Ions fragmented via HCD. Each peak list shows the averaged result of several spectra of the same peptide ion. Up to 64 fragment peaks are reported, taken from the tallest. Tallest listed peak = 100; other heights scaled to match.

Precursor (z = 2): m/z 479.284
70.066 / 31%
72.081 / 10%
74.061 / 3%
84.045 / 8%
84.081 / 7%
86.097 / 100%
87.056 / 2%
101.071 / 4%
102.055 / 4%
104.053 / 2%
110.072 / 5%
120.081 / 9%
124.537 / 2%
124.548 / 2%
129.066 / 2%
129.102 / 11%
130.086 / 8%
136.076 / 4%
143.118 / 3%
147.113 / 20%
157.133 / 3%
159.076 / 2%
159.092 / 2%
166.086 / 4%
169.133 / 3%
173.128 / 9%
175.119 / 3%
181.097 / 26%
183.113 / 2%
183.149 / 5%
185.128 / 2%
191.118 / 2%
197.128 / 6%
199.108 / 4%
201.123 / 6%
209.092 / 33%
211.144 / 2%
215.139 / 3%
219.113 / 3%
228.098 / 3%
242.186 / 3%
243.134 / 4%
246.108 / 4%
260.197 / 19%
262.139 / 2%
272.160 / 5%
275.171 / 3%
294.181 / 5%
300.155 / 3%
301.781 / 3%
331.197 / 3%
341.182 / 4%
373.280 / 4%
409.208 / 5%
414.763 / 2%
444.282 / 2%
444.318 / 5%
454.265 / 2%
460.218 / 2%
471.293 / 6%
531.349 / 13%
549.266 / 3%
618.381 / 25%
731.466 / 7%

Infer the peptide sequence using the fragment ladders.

Precursor (2+) at m/z 479.284: neutral mass 956.553 Da.

y-ion series, C-terminus onward, starting at 19.018 (water plus a proton):
y1 147.113: +128.095 = K
y2 260.197: +113.084 = L/I
y3 373.280: +113.083 = L/I
y4 444.318: +71.038 = A
y5 531.349: +87.031 = S
y6 618.381: +87.032 = S
y7 731.466: +113.085 = L/I
What remains between the final y ion and the whole peptide (MH+)? 226.09 = a gap consistent with E + P

That gives {226.09}LSSALLK; these steps do not settle the rest. Any L could be I.

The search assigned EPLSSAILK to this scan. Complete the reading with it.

- EP: calculated 226.095, observed 226.09
Whole peptide: calculated 956.554 Da, measured 956.553.

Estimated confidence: secure
Marked peaks: 86.10 [imm L/I], 209.09 [b2-H2O], 70.07 [imm P], 618.38 [y6], 147.11 [y1], 260.20 [y2], 531.35 [y5], 129.10 [y1-H2O], 173.13 [internal-LS-CO], 130.09 [y1-NH3], 84.05 [imm E-H2O], 84.08 [imm K-NH3], 731.47 [y7], 201.12 [internal-LS], 183.15 [internal-PL-CO], 444.32 [y4], 272.16 [internal-SAI], 409.21 [b4-H2O], 373.28 [y3], 102.06 [a1], 246.11 [internal-SSA], 199.11 [a2], 228.10 [internal-SSA-H2O], 242.19 [y2-H2O], 157.13 [internal-AI-CO], 185.13 [internal-AI], 211.14 [internal-PL], 159.08 [internal-SA], 183.11 [internal-LS-H2O], 414.76 [y8²⁺]